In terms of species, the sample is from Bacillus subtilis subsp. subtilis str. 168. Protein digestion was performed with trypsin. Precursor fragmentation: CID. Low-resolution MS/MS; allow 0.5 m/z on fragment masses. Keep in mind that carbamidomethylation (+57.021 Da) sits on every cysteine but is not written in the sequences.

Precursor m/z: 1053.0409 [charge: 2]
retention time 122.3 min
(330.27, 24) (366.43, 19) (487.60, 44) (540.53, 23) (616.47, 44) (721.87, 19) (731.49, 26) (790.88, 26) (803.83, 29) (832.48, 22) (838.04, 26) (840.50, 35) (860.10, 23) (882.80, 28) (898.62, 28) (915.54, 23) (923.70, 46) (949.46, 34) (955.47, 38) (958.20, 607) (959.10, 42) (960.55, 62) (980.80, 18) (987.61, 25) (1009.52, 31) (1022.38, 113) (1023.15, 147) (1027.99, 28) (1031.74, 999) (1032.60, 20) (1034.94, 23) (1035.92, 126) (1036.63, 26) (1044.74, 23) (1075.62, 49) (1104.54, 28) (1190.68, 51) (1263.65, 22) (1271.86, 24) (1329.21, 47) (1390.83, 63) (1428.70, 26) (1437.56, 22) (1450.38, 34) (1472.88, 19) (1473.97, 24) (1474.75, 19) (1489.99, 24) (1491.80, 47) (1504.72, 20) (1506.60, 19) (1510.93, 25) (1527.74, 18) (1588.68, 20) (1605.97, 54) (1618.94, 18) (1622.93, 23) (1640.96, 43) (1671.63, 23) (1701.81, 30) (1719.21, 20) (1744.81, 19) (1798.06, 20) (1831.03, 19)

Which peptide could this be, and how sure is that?
[+43.0058]-FPVLNTSIDDKTDEVIQK, 90%

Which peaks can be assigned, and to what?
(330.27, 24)[?] (366.43, 19)[?] (487.60, 44)[?] (540.53, 23)[?] (616.47, 44)[y5] (721.87, 19)[?] (731.49, 26)[y6] (790.88, 26)[?] (803.83, 29)[?] (832.48, 22)[y7] (838.04, 26)[?] (840.50, 35)[?] (860.10, 23)[y15++] (882.80, 28)[?] (898.62, 28)[b8-NH3] (915.54, 23)[b8] (923.70, 46)[?] (949.46, 34)[?] (955.47, 38)[?] (958.20, 607)[y17++] (959.10, 42)[?] (960.55, 62)[y8] (980.80, 18)[?] (987.61, 25)[?] (1009.52, 31)[?] (1022.38, 113)[?] (1023.15, 147)[?] (1027.99, 28)[?] (1031.74, 999)[?] (1032.60, 20)[?] (1034.94, 23)[?] (1035.92, 126)[?] (1036.63, 26)[?] (1044.74, 23)[?] (1075.62, 49)[y9] (1104.54, 28)[?] (1190.68, 51)[y10] (1263.65, 22)[?] (1271.86, 24)[?] (1329.21, 47)[?] (1390.83, 63)[y12] (1428.70, 26)[?] (1437.56, 22)[?] (1450.38, 34)[?] (1472.88, 19)[?] (1473.97, 24)[y13-H2O] (1474.75, 19)[?] (1489.99, 24)[?] (1491.80, 47)[y13] (1504.72, 20)[?] (1506.60, 19)[?] (1510.93, 25)[?] (1527.74, 18)[?] (1588.68, 20)[?] (1605.97, 54)[y14] (1618.94, 18)[b14] (1622.93, 23)[?] (1640.96, 43)[?] (1671.63, 23)[?] (1701.81, 30)[?] (1719.21, 20)[?] (1744.81, 19)[?] (1798.06, 20)[?] (1831.03, 19)[b16]